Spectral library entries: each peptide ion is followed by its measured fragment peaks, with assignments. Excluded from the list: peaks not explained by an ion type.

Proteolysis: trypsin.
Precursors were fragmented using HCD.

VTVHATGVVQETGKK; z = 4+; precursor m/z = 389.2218
[110.072, 0.228] <imm H>
[129.102, 1.000] <y1-H2O>
[130.086, 0.252] <y1-NH3>
[147.112, 0.358] <y1>
[173.128, 0.274] <a2>
[186.123, 0.134] <internal GK>
[201.123, 0.095] <b2>
[209.104, 0.101] <internal HA>
[332.230, 0.097] <y3>
[338.183, 0.091] <internal TVH>
[433.276, 0.208] <y4>
[544.307, 0.066] <y5-H2O>
[562.322, 0.209] <y5>
[631.337, 0.191] <b13-H2O++>
[648.344, 0.112] <b7-H2O>
[666.359, 0.340] <b7>
[673.352, 0.278] <y6-NH3>
[690.379, 0.193] <y6>
[765.420, 0.164] <b8>
[789.452, 0.087] <y7>
Match confidence: 0.99